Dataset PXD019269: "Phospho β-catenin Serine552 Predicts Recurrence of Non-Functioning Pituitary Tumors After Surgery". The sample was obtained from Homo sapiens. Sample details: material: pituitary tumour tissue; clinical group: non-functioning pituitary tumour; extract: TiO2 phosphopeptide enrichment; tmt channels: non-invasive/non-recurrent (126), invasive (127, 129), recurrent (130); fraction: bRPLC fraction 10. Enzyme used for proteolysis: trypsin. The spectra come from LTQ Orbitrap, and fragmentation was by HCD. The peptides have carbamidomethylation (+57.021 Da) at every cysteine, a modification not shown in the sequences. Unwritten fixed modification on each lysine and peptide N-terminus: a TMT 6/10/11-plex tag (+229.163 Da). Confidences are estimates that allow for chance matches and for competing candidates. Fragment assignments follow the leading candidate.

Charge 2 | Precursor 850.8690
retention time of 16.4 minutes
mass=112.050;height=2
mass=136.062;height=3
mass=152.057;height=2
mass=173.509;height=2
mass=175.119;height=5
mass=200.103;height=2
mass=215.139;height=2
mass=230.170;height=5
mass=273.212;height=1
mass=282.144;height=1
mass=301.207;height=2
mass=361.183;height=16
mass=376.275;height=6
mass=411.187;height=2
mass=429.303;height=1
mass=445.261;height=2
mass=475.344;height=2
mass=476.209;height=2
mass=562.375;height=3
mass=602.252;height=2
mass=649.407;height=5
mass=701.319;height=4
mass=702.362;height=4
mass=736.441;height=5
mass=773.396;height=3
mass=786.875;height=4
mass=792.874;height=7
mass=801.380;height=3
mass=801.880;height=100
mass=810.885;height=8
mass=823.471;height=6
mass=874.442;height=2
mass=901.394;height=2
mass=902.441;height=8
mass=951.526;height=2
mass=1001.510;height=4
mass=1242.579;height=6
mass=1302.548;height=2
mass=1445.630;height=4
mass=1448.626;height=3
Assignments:
801.88  prec-H3PO4 2+
361.18  y3
902.44  b7
1242.58  b11-H3PO4
230.17  intact tag
175.12  y1
702.36  b5
701.32  y7-H3PO4
1001.51  b8
773.40  b6
476.21  y4
301.21  b1
1302.55  y13-H3PO4
901.39  y9-H3PO4
602.25  y6-H3PO4
445.26  b3
874.44  a7
273.21  a1
Rank 1: AGSQEAEVGS[Phospho]DGER
Probability correct: 0.99
Alternative assignments: none
Modified residues: phosphorylation on S10; Intensity explained: 69%; Cleavages seen: 9 of 13; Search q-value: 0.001; Source protein: F-box only protein 10 (FBXO10, Q9UK96); Protein positions: 333-346; Neutral mass: 1699.723 Da; Order not shown by the fragments: G2-S3, Q4-E5, G9-S10, G12-E13